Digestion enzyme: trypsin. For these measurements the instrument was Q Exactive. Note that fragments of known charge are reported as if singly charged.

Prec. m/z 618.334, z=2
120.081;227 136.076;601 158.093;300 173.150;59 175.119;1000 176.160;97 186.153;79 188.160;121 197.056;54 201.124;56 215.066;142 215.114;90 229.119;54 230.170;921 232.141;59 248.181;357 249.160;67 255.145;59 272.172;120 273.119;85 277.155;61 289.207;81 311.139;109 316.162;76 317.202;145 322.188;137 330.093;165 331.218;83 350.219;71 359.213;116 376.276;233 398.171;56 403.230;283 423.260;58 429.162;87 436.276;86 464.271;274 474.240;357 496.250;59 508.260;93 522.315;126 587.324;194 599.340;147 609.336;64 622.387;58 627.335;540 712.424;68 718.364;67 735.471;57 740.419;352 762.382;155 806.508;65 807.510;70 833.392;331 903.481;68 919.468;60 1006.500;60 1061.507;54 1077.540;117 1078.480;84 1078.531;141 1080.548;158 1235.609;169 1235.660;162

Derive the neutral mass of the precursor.
That works out to 1234.653 Da: (m/z − 1.00728) × 2.

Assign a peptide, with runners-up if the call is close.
{"[+229.1629]-SFYLYTGR": "99%"}

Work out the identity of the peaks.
{"175.119": "y1 +R", "232.141": "y2 +G", "496.250": "y4 +YT", "609.336": "y5 +L", "919.468": "y7 +FY", "317.202": "b1 +[+229.1629]-S", "464.271": "b2 +F", "627.335": "b3 +Y", "740.419": "b4 +L", "903.481": "b5 +Y", "158.093": "y1-NH3", "215.114": "y2-NH3", "316.162": "y3-NH3", "289.207": "a1", "436.276": "a2", "599.340": "a3", "712.424": "a4", "1235.660": "p", "249.160": "int(YL-CO)", "277.155": "int(YL)", "311.139": "int(FY)", "120.081": "Imm-F", "136.076": "Imm-Y", "230.170": "whole tag"}

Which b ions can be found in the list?
b1, b2, b3, b4 and b5.

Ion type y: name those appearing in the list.
y1, y2, y4, y5 and y7.

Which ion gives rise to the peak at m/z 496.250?
m/z 496.250 is labelled y4, which refers to the last 4 residues (YTGR), charge 1+.